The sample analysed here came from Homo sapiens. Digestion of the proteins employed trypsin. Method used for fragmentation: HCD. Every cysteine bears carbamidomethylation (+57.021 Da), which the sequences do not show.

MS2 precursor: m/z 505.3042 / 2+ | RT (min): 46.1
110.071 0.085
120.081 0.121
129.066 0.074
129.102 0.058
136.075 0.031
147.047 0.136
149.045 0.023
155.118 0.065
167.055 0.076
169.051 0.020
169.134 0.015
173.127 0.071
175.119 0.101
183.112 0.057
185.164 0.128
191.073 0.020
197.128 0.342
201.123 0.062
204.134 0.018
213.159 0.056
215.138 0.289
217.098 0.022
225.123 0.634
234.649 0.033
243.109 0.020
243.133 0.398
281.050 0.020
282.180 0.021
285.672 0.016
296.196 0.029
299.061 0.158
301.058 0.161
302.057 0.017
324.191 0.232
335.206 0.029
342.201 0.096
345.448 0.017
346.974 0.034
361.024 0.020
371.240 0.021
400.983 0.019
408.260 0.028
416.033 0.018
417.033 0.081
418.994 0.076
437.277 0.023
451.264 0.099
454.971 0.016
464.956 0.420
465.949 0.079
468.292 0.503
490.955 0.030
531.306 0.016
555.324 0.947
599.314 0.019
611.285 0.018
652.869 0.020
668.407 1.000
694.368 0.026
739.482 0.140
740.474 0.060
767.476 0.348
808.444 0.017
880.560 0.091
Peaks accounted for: y1 +R at 175.119; y3 +PV at 371.240; y4 +P at 468.292; y4 2+ at 234.649; y5 +S at 555.324; y6 +I at 668.407; y7 +V at 767.476; y8 +L at 880.560; b2 +[Acetyl]-SL at 243.133; b3 +V at 342.201; y4-NH3 at 451.264; b2-H2O at 225.123; b3-H2O at 324.191; b4-H2O at 437.277; a2 at 215.138; internal-PV-CO at 169.134; internal-IS-CO at 173.127; internal-IS-H2O at 183.112; internal-LV-CO at 185.164; internal-PV at 197.128; internal-IS at 201.123; internal-LV at 213.159
Candidates:
#1 [Acetyl]-SLVISPPVR, probability 99%
Modified residues: acetylation on the N-terminus
Theoretical neutral mass: 1008.5968 Da
Precursor mass error: -2.9 ppm
Cleavages seen: 7 of 8
From protein: Bridging integrator 2 (BIN2, Q9UBW5)
Protein's organism: Homo sapiens